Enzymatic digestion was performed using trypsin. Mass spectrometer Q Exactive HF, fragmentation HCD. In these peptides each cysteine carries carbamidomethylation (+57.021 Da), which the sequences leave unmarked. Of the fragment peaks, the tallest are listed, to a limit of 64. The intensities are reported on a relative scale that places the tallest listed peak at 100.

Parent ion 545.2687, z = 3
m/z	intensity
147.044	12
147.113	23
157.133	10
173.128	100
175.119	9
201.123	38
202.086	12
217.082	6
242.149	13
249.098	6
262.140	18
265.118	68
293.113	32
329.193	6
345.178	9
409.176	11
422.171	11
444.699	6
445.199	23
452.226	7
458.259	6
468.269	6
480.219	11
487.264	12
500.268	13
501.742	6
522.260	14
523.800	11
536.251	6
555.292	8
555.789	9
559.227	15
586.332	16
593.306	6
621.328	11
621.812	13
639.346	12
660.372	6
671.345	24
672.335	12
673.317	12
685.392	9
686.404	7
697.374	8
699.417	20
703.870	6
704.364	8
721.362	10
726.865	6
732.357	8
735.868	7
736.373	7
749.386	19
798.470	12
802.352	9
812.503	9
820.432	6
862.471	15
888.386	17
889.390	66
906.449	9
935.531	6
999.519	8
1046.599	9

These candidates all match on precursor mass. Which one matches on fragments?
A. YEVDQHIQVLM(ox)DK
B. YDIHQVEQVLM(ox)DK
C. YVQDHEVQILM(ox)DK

Candidate A. How many b and y ions does each candidate match? 12 for A, 8 for B and 6 for C.

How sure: near certain
Fragment assignments:
- 147.113: y1+
- 262.140: y2+
- 265.118: a2+
- 293.113: b2+
- 345.178: y3-CH4SO+
- 409.176: y3+
- 458.259: y4-CH4SO+
- 468.269: y8-CH4SO++
- 480.219: int VDQH
- 500.268: y8++
- 522.260: y4+
- 555.292: y9-H2O++
- 555.789: y9-NH3++
- 621.328: y5+
- 621.812: y10++
- 639.346: y11-CH4SO++
- 671.345: y11++
- 685.392: y6-CH4SO+
- 703.870: y12-CH4SO++
- 726.865: y12-H2O++
- 732.357: y6-NH3+
- 735.868: y12++
- 736.373: y12++ iso1
- 749.386: y6+
- 798.470: y7-CH4SO+
- 862.471: y7+
- 935.531: y8-CH4SO+